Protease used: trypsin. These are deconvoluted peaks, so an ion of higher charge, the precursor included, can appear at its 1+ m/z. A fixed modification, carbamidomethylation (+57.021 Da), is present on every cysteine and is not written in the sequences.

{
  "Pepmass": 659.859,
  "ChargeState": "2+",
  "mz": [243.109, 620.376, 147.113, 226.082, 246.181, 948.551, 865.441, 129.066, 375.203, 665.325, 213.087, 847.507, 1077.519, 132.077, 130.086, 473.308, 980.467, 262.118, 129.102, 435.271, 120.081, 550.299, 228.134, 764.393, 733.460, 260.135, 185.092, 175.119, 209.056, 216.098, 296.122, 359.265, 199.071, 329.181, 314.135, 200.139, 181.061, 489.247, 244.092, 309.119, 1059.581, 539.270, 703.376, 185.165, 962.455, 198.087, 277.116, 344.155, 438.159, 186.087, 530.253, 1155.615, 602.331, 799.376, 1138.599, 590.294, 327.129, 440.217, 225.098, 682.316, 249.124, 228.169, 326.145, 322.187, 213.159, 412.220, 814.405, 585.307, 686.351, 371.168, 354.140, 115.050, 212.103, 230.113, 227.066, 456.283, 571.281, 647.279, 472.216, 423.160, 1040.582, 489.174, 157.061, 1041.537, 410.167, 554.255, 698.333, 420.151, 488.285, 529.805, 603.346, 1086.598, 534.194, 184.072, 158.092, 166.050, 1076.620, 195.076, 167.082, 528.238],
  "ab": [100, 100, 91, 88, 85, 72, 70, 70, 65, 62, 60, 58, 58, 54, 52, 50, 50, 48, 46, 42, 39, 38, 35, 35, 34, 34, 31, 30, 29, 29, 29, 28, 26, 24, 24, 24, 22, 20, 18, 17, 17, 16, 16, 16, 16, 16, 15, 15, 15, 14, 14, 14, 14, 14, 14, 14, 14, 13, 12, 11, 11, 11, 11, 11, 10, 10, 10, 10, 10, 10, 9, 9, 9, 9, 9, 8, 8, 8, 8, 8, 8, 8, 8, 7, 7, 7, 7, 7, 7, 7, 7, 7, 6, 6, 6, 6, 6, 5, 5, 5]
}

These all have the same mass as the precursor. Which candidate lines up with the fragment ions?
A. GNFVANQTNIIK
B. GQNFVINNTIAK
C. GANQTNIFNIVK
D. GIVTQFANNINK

The peptide is GANQTNIFNIVK (C).

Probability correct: 99%
Ions assigned:
b(3): 243.109
y(5): 620.376
y(1): 147.113
b(3)-NH3: 226.082
y(2): 246.181
y(8): 948.551
b(2): 129.066
NIF internal: 375.203
y(7): 847.507
y(1)-NH3: 130.086
y(4): 473.308
y(1)-H2O: 129.102
imm F: 120.081
y(6): 733.460
y(3): 359.265
TNI internal: 329.181
NIFN internal: 489.247
y(9)-NH3: 1059.581
NQT internal: 344.155
b(3)-H2O: 225.098
b(7)-NH3: 682.316
y(2)-H2O: 228.169
NQT-H2O internal: 326.145
b(4): 371.168
b(4)-NH3: 354.140
y(4)-NH3: 456.283
b(5): 472.216
IFNI internal: 488.285
y(9)-H2O^2: 529.805
y(5)-NH3: 603.346
y(9): 1076.620